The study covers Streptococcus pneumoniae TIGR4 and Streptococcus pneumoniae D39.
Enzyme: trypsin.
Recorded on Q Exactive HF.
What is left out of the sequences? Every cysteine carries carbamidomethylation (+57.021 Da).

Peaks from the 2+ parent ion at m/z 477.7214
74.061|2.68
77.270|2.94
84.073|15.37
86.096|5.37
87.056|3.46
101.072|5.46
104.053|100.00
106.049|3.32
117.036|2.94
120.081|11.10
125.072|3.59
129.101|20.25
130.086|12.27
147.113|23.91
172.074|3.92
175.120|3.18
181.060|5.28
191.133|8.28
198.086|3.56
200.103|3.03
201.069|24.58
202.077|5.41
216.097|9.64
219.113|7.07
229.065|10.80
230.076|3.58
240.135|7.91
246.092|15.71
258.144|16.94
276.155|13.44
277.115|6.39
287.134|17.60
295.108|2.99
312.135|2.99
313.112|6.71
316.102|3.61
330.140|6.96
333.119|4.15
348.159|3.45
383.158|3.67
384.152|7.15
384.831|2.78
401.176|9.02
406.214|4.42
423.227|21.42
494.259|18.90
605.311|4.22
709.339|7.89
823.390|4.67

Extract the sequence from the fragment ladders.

For the precursor at m/z 477.7214 in charge state 2+, the neutral mass is 953.428 Da.

y series read C-terminus first; origin at water plus a proton (19.018):
y1 147.113: +128.095 = K
y2 276.155: +129.042 = E
y3 423.227: +147.072 = F
y4 494.259: +71.032 = A
y6 709.339: +215.080 = a gap, perhaps N + T, or Q + S
y7 823.390: +114.051 = N
Subtract the last y ion from the whole peptide (MH+): 131.05 = M

b ladder as read from the N-terminus, with a proton (1.007) as the base:
b2 246.092: +245.085 = a gap, perhaps M + N
b3 333.119: +87.027 = S

Joining the ladders at b 333.119 and y 494.259: 128.06 = Q

The peptide that matches is MNSQAFEK, with a calculated mass of 953.428 Da.

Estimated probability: 0.99
Assigned peaks:
y1	147.113
y2	276.155
y3	423.227
y4	494.259
y6	709.339
y7	823.390
b2	246.092
b3	333.119
y1-H2O	129.101
y1-NH3	130.086
y2-H2O	258.144
b2-NH3	229.065
b3-NH3	316.102
internal-SQ-H2O	198.086
internal-QA	200.103
internal-SQ	216.097
internal-AF	219.113
internal-FE	277.115
internal-SQA	287.134
internal-NSQ	330.140
internal-NSQA	401.176
immonium N	87.056
immonium Q	101.072
immonium M	104.053
immonium F	120.081